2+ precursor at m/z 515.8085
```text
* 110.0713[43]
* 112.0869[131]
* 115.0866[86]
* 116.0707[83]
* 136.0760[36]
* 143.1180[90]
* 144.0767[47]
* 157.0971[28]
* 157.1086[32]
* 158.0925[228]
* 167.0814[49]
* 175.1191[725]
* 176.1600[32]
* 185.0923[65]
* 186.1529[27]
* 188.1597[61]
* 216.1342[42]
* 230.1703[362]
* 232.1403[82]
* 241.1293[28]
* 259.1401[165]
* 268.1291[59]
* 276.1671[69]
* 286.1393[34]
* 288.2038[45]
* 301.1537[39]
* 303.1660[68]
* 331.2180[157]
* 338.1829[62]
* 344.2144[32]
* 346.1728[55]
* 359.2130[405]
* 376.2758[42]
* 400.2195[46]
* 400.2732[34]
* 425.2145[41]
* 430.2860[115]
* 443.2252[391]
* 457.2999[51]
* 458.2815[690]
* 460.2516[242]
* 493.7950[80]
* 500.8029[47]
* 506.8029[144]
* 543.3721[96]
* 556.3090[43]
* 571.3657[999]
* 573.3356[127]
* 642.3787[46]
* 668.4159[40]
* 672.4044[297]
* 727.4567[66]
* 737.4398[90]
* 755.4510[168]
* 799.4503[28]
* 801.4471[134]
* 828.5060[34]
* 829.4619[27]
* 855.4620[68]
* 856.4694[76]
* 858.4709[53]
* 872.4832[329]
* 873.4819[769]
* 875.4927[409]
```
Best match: [+229.1629]-EVLPSTR
Match confidence: confident
Modified residues: a TMT 6/10/11-plex tag on the N-terminus | Molecular formula: C42[13C]4H80N11[15N]O14 | Precursor mass error: +0.3 ppm | Share of listed intensity explained: 65% | Cleavages seen: 6 of 6 | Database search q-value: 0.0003 | Protein: Staphylococcal nuclease domain-containing protein 1 (SND1, Q7KZF4) | Location: 770-776 | Taxon: Homo sapiens | Observed mass: 1029.602 Da | Order not fixed by the main ion series: none
Assigned peaks:
b3	571.37
y1	175.12
b2	458.28
b1	359.21
y4-NH3	443.23
whole tag	230.17
y6	672.40
y4	460.25
y1-NH3	158.09
b5	755.45
y2-NH3	259.14
a1	331.22
precursor-H2O^2+	506.80
immonium R-NH3	112.09
y5	573.34
a2	430.29
a3	543.37
b5-H2O	737.44
y2	276.17
a5	727.46
PS internal	185.09
PST-H2O internal	268.13
y3-NH3	346.17
PS-H2O internal	167.08
y5-NH3	556.31
b4	668.42
PST internal	286.14
y1-H2O	157.11
PS-CO internal	157.10

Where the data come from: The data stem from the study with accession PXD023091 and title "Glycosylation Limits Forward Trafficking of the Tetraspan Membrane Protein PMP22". organism=Homo sapiens. The sample: strain: HEK293; material: cell lysate; treatment: anti-myc co-immunoprecipitation (PMP22 bait); extract: anti-myc immunoprecipitate; method: TMT 6-plex, MudPIT LC-MS/MS. Peptides were produced with trypsin as the protease. Which fragmentation method? HCD.